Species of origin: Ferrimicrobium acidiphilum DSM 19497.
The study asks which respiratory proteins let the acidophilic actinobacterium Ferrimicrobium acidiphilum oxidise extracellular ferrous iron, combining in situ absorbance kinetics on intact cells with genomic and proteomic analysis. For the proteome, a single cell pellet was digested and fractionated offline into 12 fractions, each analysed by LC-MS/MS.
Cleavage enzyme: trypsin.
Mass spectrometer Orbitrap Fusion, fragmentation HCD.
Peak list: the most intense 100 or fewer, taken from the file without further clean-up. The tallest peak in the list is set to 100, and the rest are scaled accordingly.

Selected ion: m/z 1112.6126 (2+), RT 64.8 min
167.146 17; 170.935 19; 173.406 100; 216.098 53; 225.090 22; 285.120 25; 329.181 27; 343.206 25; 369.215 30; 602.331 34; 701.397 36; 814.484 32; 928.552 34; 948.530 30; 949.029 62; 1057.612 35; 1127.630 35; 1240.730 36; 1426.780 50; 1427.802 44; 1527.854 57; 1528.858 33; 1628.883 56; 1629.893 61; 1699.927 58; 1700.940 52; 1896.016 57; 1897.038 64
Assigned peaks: y19++ M+1 = 949.029, y16 M+1 = 1629.893, y17 = 1699.927, y19 = 1896.016, y15 = 1527.854, y16 = 1628.883, b2 = 216.098, y17 M+1 = 1700.940, y14 = 1426.780, y7 = 701.397, y12 = 1240.730, y11 = 1127.630, y6 = 602.331, y15 M+1 = 1528.858, y8 = 814.484, internal PVAT = 369.215, y19++ = 948.530, b3 = 329.181, y3 = 343.206
ID: SQLPVATTGELAEIIVSATPAR - firm
PTMs: none; Calculated monoisotopic mass: 2223.2111 Da; Bonds covered: 12 of 21; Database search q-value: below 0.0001